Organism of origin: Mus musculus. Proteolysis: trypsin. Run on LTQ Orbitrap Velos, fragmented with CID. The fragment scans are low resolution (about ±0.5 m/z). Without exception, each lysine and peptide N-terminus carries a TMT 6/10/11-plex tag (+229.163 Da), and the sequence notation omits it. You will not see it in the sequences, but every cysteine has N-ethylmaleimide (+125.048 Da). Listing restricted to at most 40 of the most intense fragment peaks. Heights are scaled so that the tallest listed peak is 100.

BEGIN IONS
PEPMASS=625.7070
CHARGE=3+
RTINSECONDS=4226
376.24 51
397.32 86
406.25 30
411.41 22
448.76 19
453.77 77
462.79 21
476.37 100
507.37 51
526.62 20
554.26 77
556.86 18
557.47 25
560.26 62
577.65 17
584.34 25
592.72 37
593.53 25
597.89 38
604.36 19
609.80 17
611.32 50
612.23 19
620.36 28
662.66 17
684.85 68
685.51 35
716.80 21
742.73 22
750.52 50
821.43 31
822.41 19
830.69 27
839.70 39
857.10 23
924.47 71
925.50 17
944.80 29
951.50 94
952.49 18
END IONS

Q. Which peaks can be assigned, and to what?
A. 376.24 is y1 | 406.25 is b5 2+ | 462.79 is b6 2+ | 476.37 is y6 2+ | 507.37 is y2 | 592.72 is b8 2+ | 620.36 is y3 | 684.85 is b10 2+ | 750.52 is b11 2+ | 924.47 is b6 | 925.50 is b6 13C | 951.50 is y6 | 952.49 is y6 13C

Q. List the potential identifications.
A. MHVITIPYALMK 0.99

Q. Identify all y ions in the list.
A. y1, y2, y3 and y6.